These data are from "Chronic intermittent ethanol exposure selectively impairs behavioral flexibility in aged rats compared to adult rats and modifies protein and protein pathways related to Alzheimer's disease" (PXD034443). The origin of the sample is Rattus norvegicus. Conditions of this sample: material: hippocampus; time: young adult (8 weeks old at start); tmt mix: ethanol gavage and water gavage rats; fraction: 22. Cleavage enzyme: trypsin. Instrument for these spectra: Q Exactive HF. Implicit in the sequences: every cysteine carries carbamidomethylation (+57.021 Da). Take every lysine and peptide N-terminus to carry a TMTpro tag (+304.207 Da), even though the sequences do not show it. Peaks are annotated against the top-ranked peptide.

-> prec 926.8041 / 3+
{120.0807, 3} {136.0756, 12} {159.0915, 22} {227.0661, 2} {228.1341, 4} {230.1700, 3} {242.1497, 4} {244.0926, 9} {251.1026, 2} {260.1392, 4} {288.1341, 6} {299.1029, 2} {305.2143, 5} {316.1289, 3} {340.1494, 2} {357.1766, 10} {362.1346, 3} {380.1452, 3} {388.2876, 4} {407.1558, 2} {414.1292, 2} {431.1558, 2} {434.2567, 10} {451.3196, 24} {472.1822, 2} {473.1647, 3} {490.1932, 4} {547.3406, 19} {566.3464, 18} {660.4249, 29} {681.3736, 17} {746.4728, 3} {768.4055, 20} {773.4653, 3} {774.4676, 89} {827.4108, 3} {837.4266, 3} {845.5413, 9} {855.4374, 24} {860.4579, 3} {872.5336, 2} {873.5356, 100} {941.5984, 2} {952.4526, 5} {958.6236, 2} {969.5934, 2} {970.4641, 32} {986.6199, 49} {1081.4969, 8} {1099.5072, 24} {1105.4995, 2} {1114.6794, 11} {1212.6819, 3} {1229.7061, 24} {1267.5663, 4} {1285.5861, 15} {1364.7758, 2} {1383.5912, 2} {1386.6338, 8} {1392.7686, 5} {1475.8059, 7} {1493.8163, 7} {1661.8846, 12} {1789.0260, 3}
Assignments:
- 451.3196: y(1) +K
- 566.3464: y(2) +D
- 681.3736: y(3) +D
- 768.4055: y(4) +S
- 855.4374: y(5) +S
- 970.4641: y(6) +D
- 1099.5072: y(7) +E
- 1285.5861: y(8) +W
- 1386.6338: y(9) +T
- 434.2567: b(1) +E
- 547.3406: b(2) +L
- 660.4249: b(3) +L
- 774.4676: b(4) +N
- 873.5356: b(5) +V
- 986.6199: b(6) +I
- 1114.6794: b(7) +Q
- 1229.7061: b(8) +D
- 1392.7686: b(9) +Y
- 1493.8163: b(10) +T
- 837.4266: y(5)-H2O
- 952.4526: y(6)-H2O
- 1081.4969: y(7)-H2O
- 1267.5663: y(8)-H2O
- 969.5934: b(6)-NH3
- 1212.6819: b(8)-NH3
- 1475.8059: b(10)-H2O
- 1661.8846: b(11)-H2O
- 746.4728: a(4)
- 845.5413: a(5)
- 958.6236: a(6)
- 1364.7758: a(9)
- 228.1341: LN internal
- 242.1497: IQ internal
- 244.0926: QD internal
- 260.1392: TW-CO internal
- 288.1341: TW internal
- 316.1289: WE internal
- 357.1766: IQD internal
- 362.1346: DYT-H2O internal
- 380.1452: DYT internal
- 407.1558: QDY internal
- 431.1558: WED internal
- 136.0756: Imm-Y
- 159.0915: Imm-W
- 305.2143: cleaved tag
Best hit: ELLNVIQDYTWEDSSDDK (secure, 99%)
Modified residues: only the fixed ones
Elemental formula: C110[13C]14H190N24[15N]4O43
Error: +0.4 ppm
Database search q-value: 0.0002
Measured neutral mass: 2777.390 Da
Stretches of unproven order: none